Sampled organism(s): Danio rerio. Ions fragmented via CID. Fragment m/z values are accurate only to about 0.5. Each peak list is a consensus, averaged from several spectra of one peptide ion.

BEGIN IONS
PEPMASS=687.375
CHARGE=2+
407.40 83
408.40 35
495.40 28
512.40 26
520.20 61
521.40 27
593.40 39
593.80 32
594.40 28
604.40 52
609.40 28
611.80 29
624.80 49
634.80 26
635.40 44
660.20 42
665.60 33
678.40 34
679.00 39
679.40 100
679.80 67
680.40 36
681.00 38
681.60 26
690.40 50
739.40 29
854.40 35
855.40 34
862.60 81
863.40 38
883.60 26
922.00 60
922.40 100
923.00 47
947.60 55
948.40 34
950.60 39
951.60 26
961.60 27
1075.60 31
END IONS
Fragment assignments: 407.40 y3+ | 520.20 y4+ | 635.40 y5+ | 862.60 y7+ | 961.60 y8+ | 1075.60 y9+ | 512.40 b5+ | 739.40 b7+ | 854.40 b8+ | 495.40 b5-NH3+ | 609.40 b6-NH3+ | 678.40 prec-H2O++ | 863.40 y7+ iso1
Best hit: IGQNVNIDLPYK - 99%
Molecular formula: C62H100N16O19 | Monoisotopic mass: 1372.7351 Da | Stretches of unproven order: I1-Q3, N6-I7, P10-K12